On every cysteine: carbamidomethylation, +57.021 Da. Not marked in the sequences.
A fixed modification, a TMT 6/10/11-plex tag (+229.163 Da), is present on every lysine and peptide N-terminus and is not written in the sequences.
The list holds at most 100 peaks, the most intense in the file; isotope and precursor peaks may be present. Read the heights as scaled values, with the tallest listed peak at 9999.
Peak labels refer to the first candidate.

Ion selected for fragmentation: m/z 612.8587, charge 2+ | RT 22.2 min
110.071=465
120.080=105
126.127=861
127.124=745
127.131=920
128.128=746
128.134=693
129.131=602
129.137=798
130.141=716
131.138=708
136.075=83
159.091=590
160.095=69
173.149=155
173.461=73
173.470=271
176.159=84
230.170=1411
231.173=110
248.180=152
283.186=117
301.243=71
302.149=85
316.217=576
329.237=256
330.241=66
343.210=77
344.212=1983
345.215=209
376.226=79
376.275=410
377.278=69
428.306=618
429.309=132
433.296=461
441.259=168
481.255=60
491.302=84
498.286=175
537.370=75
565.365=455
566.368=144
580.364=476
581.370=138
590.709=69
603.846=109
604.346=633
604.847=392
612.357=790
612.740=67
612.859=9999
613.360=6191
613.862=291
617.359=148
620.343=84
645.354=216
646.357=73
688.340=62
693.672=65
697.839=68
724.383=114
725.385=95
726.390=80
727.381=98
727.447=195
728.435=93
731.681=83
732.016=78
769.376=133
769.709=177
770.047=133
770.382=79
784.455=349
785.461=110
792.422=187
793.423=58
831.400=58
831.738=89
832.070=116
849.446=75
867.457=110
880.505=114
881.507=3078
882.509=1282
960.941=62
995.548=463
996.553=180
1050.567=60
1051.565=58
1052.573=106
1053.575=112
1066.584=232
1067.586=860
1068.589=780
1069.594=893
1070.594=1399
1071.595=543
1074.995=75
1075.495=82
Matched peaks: precursor^2 612.859; precursor^2 isotope 613.360; y6 881.507; b1 344.212; intact tag 230.170; y6 isotope 882.509; reporter ion 127.131; reporter ion 126.127; reporter ion 129.137; reporter ion 128.128; reporter ion 127.124; reporter ion 130.141; reporter ion 131.138; reporter ion 128.134; precursor-NH3^2 604.346; reporter ion 129.131; a1 316.217; y3 580.364; y2 433.296; y1 376.275; precursor-NH3^2 isotope 604.847; y5 784.455; precursor^2 2nd isotope 613.862; b4 645.354; b1 isotope 345.215; b5 792.422; b3 498.286; a4 617.359; y3 isotope 581.370; intact tag isotope 231.173; y5 isotope 785.461; F immonium 120.080; PGF internal 302.149; b6 849.446; b4 isotope 646.357; y1 isotope 377.278; b3-NH3 481.255; b5 isotope 793.423
Top candidate: NPGFFGK 99%
Modified residues: only the fixed ones
Elemental formula: C53[13C]8H91N11[15N]2O13
Precursor mass error: -3.3 ppm
Bond coverage: 6 of 6
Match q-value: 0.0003
Protein: Dolichyl-phosphate-mannose--protein mannosyltransferase (CTHT_0011540, G0S0X1)
Protein positions: 555-561
Species: Chaetomium thermophilum
Measured neutral mass: 1223.703 Da
Residues the ladder does not order: none

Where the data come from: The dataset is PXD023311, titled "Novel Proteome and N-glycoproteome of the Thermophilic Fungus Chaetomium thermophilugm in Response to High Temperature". The sample is from Thermochaetoides thermophila. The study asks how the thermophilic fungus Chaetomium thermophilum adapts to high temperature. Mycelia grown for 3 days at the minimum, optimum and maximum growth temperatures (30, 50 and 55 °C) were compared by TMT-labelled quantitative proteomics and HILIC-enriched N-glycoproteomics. Mycelium ground in liquid nitrogen, phenol extraction, trypsin digestion, TMT-10plex labelling, high-pH reversed-phase fractionation; HILIC glycopeptide enrichment with PNGase F deglycosylation; nanoLC-MS/MS data-dependent acquisition on Orbitrap. The proteins underwent trypsin digestion. Fragment spectra were generated by HCD and measured on Q Exactive Plus.